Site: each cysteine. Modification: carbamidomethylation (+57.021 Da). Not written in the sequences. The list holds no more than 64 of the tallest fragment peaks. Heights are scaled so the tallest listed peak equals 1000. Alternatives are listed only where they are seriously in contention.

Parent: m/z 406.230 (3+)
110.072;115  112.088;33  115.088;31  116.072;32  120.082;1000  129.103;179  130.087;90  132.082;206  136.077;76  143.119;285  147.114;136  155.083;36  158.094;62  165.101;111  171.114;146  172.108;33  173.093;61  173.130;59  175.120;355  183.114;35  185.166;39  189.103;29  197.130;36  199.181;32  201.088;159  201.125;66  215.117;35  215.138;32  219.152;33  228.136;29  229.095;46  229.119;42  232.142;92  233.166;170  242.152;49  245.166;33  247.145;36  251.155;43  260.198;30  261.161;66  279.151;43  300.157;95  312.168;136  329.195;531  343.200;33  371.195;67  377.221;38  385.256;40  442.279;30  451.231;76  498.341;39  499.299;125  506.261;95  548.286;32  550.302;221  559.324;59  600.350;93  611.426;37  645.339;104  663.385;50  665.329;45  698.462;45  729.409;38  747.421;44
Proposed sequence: AVAEVFTGIPGR
Confidence: almost certain, 99%
Formula: C55H89N15O16
Calculated mass: 1215.6612 Da
Bonds covered: 10 of 11
From protein: ATP synthase subunit beta (ATP2, A0A1D8PKZ9)
Termini: one end was not made by the enzyme
Order taken from the database: A1-V2
Fragment annotation:
y1 175.120
y2 232.142
y3 329.195
y3²⁺ 165.101
y4 442.279
y5 499.299
y6 600.350
y7 747.421
b2 171.114
b3 242.152
b4 371.195
y1-NH3 158.094
y2-NH3 215.117
y3-NH3 312.168
y7-H2O 729.409
a2 143.119
a4 343.200
int(PG) 155.083
int(AE-CO) 173.093
int(AE) 201.088
int(EV-CO) 201.125
int(VF-CO) 219.152
int(EV) 229.119
int(VF) 247.145
int(VAE) 300.157
immonium R-NH3 112.088
immonium F 120.082

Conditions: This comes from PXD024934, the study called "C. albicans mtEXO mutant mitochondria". Sample from Candida albicans. Sample conditions: material: isolated mitochondria; extract: FASP trypsin digest. Digestion enzyme: trypsin. Precursors were fragmented using HCD; instrument: LTQ Orbitrap Elite.